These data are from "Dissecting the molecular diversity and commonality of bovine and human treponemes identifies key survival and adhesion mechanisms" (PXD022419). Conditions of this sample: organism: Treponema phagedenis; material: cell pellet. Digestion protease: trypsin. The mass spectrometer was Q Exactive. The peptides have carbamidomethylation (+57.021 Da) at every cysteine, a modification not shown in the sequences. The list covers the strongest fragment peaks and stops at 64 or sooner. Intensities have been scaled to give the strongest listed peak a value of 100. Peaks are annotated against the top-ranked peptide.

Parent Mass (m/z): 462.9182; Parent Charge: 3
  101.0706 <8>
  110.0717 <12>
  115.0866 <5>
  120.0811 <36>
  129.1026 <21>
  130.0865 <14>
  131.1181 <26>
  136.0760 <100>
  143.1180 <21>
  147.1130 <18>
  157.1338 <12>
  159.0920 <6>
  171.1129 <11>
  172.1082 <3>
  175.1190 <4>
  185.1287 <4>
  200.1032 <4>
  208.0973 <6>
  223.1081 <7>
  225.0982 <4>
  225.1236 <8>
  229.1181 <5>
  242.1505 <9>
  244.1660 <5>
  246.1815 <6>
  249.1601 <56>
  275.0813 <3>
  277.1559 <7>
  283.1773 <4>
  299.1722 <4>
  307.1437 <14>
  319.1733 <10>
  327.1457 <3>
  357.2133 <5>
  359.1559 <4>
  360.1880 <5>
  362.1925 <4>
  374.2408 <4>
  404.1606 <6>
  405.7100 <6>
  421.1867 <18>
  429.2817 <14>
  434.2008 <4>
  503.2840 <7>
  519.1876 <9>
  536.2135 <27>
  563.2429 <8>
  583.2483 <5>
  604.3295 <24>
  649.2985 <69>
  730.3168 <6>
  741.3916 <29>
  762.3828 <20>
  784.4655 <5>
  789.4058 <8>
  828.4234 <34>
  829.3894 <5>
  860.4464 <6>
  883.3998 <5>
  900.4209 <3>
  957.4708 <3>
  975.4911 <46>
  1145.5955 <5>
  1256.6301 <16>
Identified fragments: 975.4911 y8, 120.0811 immonium F, 828.4234 y7, 741.3916 y6, 604.3295 y5, 129.1026 y1-H2O, 147.1130 y1, 1256.6301 y11-NH3, 130.0865 y1-NH3, 110.0717 immonium H, 242.1505 b2, 225.1236 b2-NH3, 101.0706 immonium Q, 503.2840 y4, 405.7100 y7-H2O++, 246.1815 y2, 1145.5955 y10, 357.2133 y3-NH3, 362.1925 y6-H2O++, 299.1722 QAV internal, 359.1559 TEQ internal, 374.2408 y3
Top candidate: LQAVFSHTEQVK
Probability correct: 99%
Alternative assignments: none close
Modified residues: none
Monoisotopic mass: 1385.7303 Da
Precursor error: +1.8 ppm
Explained intensity: 37%
Apparently also in the isolation window: YLIDNCK [z=2] - 277.1559 b2, 307.1437 y2, 421.1867 y3, 536.2135 y4, 649.2985 y5, 762.3828 y6